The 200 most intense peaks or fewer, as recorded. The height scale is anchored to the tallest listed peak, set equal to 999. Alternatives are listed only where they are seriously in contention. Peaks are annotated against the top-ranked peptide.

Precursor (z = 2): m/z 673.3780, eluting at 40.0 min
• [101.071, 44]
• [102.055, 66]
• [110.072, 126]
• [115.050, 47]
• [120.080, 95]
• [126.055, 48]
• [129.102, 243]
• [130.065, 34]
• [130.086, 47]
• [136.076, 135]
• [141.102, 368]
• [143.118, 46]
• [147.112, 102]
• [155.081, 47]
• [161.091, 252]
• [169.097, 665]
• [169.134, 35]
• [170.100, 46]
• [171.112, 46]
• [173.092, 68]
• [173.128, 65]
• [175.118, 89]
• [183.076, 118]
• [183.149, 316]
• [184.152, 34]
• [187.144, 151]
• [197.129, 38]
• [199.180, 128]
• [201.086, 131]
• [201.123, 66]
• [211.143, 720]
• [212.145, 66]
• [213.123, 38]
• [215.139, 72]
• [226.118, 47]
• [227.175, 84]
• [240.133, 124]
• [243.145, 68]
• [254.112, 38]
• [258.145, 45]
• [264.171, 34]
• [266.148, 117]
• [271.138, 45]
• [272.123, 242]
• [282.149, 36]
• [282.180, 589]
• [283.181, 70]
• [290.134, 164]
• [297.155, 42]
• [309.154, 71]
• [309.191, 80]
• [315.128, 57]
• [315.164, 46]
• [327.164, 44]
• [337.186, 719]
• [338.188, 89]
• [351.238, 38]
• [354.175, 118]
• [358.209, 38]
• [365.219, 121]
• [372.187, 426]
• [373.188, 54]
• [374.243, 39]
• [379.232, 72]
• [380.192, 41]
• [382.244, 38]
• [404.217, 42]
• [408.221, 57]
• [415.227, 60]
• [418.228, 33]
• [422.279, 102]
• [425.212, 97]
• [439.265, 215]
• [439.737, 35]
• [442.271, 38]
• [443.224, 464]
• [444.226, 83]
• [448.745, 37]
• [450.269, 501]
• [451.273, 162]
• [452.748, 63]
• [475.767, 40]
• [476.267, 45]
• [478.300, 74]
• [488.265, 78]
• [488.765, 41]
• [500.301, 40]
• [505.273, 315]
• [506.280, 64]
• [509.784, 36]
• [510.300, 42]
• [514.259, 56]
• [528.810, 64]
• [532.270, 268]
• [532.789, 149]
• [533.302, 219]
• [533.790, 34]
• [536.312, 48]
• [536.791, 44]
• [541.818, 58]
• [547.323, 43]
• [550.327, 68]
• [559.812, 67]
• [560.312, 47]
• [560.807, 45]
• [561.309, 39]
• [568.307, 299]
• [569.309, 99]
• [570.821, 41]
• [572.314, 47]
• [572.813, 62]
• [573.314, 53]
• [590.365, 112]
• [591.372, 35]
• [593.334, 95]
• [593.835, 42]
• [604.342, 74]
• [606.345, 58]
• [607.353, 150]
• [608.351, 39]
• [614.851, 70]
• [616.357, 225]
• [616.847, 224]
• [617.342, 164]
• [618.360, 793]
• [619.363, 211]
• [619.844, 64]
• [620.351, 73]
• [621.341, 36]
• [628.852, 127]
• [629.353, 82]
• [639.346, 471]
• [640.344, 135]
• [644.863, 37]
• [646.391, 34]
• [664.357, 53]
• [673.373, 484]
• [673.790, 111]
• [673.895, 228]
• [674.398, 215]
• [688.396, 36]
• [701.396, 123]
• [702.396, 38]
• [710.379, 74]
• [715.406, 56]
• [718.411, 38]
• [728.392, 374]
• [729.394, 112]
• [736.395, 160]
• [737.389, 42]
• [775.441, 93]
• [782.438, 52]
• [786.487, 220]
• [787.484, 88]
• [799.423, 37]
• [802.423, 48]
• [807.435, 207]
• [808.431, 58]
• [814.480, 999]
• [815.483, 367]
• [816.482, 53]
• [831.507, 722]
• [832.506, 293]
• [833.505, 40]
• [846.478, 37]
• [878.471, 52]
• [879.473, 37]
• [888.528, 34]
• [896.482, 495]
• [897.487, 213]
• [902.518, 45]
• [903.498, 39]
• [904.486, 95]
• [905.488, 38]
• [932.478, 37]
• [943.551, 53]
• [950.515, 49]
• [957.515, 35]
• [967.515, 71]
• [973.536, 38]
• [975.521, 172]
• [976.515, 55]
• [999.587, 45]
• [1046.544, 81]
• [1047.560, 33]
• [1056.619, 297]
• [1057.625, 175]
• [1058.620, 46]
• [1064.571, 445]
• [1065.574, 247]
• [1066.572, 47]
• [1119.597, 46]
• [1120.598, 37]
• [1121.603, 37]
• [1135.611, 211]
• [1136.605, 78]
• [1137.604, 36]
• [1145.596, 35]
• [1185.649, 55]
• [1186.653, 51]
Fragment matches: imm. E (102.055), internal-PA-CO (141.102), y2 (161.091), internal-PA (169.097), internal-PV-CO (169.134), internal-PA isotope (170.100), internal-EA-CO (173.092), internal-EA-H2O (183.076), a2 (183.149), a2 isotope (184.152), internal-PV (197.129), internal-EA (201.086), b2 (211.143), b2 isotope (212.145), internal-APA (240.133), b3-H2O (264.171), internal-PAP (266.148), y3-H2O (272.123), b3 (282.180), b3 isotope (283.181), y3 (290.134), internal-PAPA (337.186), internal-PAPA isotope (338.188), a4 (351.238), internal-K(gg)E-H2O (354.175), internal-PAPV (365.219), internal-K(gg)E (372.187), internal-K(gg)E isotope (373.188), b4 (379.232), internal-K(gg)EA-H2O (425.212), internal-PVK(gg) (439.265), y8-H2O++ (439.737), internal-K(gg)EA (443.224), internal-K(gg)EA isotope (444.226), y8++ (448.745), b5 (450.269), b5 isotope (451.273), internal-PAPAPA (505.273), internal-PAPAPA isotope (506.280), internal-APVK(gg) (510.300), y4-H2O (514.259), b10++ (528.810), y4 (532.270), y10++ (532.789), b6 (547.323), y11++ (568.307), a7 (590.365), a7 isotope (591.372), b11++ (593.334), b11++ isotope (593.835), internal-PAPVK(gg) (607.353), b7 (618.360), b7 isotope (619.363), b12-H2O++ (619.844), b12-H2O++ isotope (620.351), b12++ (628.852), b12++ isotope (629.353), internal-PVK(gg)EA (639.346), internal-PVK(gg)EA isotope (640.344), parent++ (673.373), y6-H2O (710.379), b8 (715.406), y6 (728.392), y6 isotope (729.394), internal-PAPVK(gg)E (736.395), a9 (786.487), a9 isotope (787.484), y7 (799.423), b9 (814.480), b9 isotope (815.483), b9 2nd isotope (816.482), y8-H2O (878.471), y8-H2O isotope (879.473), y8 (896.482), y8 isotope (897.487), y9 (967.515), b10 (1056.619), b10 isotope (1057.625), b10 2nd isotope (1058.620), y10 (1064.571), y10 isotope (1065.574), y10 2nd isotope (1066.572), y11 (1135.611), y11 isotope (1136.605), y11 2nd isotope (1137.604), b11 (1185.649), b11 isotope (1186.653)
Rank 1: IPAPAPAPVK(gg)EAA
Estimated confidence: 0.99
Mods: a diglycine remnant of ubiquitin on K10; Precursor mass error: +1.0 ppm; Share of listed intensity explained: 66%; Bond coverage: 11 of 12; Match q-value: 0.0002

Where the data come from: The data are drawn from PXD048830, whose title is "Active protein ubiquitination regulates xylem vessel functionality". Taxonomy: Arabidopsis thaliana. Recorded for this sample: material: seedling; treatment: dexamethasone (DEX); dose: 10 uM; time: 6 h; medium: Murashige and Skoog medium; extract: ubiquitin remnant (K-ε-GG) peptide immunoprecipitation. Proteins were subjected to digestion with trypsin. Which instrument and fragmentation? Q Exactive Plus and HCD.